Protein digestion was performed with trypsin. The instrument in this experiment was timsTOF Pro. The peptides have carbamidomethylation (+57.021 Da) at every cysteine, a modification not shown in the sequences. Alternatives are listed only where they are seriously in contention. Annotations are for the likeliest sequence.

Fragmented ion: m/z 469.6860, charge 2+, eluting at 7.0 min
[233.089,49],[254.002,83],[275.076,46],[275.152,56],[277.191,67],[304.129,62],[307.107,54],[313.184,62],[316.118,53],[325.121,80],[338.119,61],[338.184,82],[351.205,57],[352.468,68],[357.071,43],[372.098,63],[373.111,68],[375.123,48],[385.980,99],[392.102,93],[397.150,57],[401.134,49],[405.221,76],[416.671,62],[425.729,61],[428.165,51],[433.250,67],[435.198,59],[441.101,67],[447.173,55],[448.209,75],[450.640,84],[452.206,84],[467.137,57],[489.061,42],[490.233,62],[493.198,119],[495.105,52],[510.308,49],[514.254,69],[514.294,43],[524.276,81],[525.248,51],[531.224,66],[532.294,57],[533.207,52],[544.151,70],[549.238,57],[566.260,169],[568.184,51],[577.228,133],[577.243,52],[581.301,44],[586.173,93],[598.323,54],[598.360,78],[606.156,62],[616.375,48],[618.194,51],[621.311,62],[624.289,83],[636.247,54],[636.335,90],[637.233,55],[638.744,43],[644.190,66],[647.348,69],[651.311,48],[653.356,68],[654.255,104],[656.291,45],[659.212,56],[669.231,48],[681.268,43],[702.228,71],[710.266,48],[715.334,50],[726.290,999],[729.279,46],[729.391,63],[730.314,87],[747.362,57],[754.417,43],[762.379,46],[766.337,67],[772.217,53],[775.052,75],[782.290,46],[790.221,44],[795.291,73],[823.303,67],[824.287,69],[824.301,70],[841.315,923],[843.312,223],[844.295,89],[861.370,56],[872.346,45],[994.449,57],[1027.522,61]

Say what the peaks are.
566.260  y4
726.290  y5 +C
841.315  y6 +D
373.111  b3 +PDC
435.198  y3-NH3
549.238  y4-NH3
823.303  y6-H2O
824.287  y6-NH3
824.301  y6-H2O 13C

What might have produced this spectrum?
#1 PDCNNYR: 98%